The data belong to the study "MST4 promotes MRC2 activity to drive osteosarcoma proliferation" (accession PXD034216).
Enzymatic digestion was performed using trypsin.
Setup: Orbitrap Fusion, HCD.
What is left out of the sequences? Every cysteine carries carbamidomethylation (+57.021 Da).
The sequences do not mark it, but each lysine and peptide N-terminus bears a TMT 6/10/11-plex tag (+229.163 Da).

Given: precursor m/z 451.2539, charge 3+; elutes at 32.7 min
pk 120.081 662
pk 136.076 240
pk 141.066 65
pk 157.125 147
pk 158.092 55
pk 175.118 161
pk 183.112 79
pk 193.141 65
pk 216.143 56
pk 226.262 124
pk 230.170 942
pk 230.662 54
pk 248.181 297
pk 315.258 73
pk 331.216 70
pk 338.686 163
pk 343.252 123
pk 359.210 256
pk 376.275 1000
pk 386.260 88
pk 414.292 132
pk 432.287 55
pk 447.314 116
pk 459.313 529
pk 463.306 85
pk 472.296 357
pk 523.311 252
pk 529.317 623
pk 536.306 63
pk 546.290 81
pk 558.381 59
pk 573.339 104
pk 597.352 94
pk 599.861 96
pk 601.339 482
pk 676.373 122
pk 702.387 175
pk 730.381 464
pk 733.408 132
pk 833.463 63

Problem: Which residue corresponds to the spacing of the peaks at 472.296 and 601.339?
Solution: The residue matching the gap of 129.043 is glutamate (E), residue mass 129.043.

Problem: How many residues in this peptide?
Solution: Its length is 7 residues.

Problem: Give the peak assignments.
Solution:
- 230.170: intact tag
- 331.216: a1+
- 359.210: b1+
- 376.275: y1+
- 459.313: y2-CH4SO+
- 472.296: b2+
- 523.311: y2+
- 558.381: y3-CH4SO+
- 573.339: a3+
- 601.339: b3+
- 702.387: a4+
- 730.381: b4+
- 733.408: y4-H2O+

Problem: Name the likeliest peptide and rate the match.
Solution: ELEEVM[+15.9949]K
Estimated probability: 0.99

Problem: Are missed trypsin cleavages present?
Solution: Missed cleavages: none.

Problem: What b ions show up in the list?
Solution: b1, b2, b3 and b4.